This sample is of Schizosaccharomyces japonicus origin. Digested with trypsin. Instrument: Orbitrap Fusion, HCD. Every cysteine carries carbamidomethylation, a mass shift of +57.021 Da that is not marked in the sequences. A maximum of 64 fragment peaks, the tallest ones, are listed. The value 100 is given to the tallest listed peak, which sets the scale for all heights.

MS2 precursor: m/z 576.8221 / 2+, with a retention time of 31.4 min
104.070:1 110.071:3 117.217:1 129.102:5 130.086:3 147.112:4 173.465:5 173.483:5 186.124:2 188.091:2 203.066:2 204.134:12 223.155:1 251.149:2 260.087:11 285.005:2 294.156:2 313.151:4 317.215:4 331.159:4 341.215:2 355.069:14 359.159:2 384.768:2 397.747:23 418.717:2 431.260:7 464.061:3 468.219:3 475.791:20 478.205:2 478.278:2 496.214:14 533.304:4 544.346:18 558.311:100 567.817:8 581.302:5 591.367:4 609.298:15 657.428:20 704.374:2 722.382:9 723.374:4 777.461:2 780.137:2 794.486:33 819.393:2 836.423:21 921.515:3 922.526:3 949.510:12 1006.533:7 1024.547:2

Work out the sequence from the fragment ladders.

The precursor appears at m/z 576.8221 with charge 2+; its neutral mass is 1151.630 Da.

y ladder (C-terminus first), start = water + proton (19.018):
y1 147.112: +128.094 = K
y2 204.134: +57.022 = G
y3 317.215: +113.081 = L/I
y4 431.260: +114.045 = N
y5 544.346: +113.086 = L/I
y6 657.428: +113.082 = L/I
y7 794.486: +137.058 = H
Spacing between the final y ion and MH+: 358.15 = an unassigned stretch

Series: b; read from: N-terminus; start: a proton (1.007):
b2 203.066: +202.059 = a mass that would fit A + M, or D + S
b3 260.087: +57.021 = G
b4 359.159: +99.072 = V
b5 496.214: +137.055 = H
b6 609.298: +113.084 = L/I
b7 722.382: +113.084 = L/I
b8 836.423: +114.041 = N
b9 949.510: +113.087 = L/I
b10 1006.533: +57.023 = G
From the last b ion to the whole peptide (MH+ - H2O): 128.09 = K

The steps fix [202.059]GVHLLNLGK, where a mass stands for residues that they leave open. L stands for leucine or isoleucine, which have the same mass.

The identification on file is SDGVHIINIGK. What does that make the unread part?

SD weighs 202.059, for the gap of 202.059.
The whole peptide comes to 1151.630 Da, against 1151.630 measured.

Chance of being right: 99%
Fragment assignments: 794.486 -> y7, 397.747 -> y7^2+, 836.423 -> b8, 657.428 -> y6, 475.791 -> y9^2+, 544.346 -> y5, 609.298 -> b6, 496.214 -> b5, 949.510 -> b9, 204.134 -> y2, 260.087 -> b3, 722.382 -> b7, 567.817 -> prec-H2O^2+, 431.260 -> y4, 1006.533 -> b10, 129.102 -> y1-H2O, 581.302 -> a6, 147.112 -> y1, 317.215 -> y3, 331.159 -> a4, 533.304 -> y10^2+, 110.071 -> imm. H, 468.219 -> a5, 130.086 -> y1-NH3, 922.526 -> a9 M+1, 921.515 -> a9, 341.215 -> internal IIN, 359.159 -> b4, 704.374 -> b7-H2O, 203.066 -> b2, 294.156 -> internal GVH, 251.149 -> internal HI, 478.278 -> internal HIIN, 777.461 -> y7-NH3, 418.717 -> b8^2+, 186.124 -> y2-H2O, 478.205 -> b5-H2O, 819.393 -> b8-NH3, 223.155 -> internal HI-CO